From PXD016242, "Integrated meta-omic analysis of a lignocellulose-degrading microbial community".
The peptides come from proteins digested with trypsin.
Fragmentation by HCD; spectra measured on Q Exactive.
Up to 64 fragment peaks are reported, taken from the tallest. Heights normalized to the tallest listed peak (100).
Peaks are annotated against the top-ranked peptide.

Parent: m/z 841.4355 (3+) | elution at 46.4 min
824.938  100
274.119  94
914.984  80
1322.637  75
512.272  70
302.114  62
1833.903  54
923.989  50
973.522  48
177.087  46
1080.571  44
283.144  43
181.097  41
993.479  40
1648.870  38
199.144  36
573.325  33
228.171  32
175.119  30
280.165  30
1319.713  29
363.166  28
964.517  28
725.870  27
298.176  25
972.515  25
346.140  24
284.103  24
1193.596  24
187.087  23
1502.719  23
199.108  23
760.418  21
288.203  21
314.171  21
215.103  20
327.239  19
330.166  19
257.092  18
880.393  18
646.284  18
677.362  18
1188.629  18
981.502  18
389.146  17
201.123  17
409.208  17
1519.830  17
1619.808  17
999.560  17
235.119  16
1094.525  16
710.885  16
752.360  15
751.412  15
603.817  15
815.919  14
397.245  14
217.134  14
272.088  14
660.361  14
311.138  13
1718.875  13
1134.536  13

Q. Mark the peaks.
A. 177.09 = y(2) +SA | 363.17 = y(3) +W | 199.14 = b(2) +VV | 327.24 = b(3) +K | 972.52 = b(9) | 603.82 = b(11)^2 +PH | 1319.71 = b(12) +I | 660.36 = b(12)^2 | 710.89 = b(13)^2 +T | 1519.83 = b(14) +V | 760.42 = b(14)^2 | 1648.87 = b(15) +E | 824.94 = b(15)^2 | 923.99 = b(17)^2 +PT | 973.52 = b(18)^2 +V | 1080.57 = b(20)^2 +VD | 751.41 = b(14)-18^2 | 914.98 = b(17)-18^2 | 964.52 = b(18)-18^2 | 280.17 = internal-PTV-18 | 298.18 = internal-PTV | 314.17 = internal-VVD | 330.17 = internal-TVE | 389.15 = internal-DWS | 397.25 = internal-PTVV | 512.27 = internal-PTVVD | 646.28 = internal-PFTDAN | 677.36 = internal-PHITVE

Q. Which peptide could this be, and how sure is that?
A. VVKPFTDANPHITVEPTVVDWSA
Assignment confidence: 0.99

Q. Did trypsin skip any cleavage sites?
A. Missed sites: 0.

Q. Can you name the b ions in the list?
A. b2, b3, b9, b11, b12, b13, b14, b15, b17, b18 and b20.

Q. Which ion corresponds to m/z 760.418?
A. For m/z 760.418, the assignment is b(14)^2: the first 14 residues (VVKPFTDANPHITV), charge 2+.

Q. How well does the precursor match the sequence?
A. m/z (calc) = 841.4357; error = -0.2 ppm.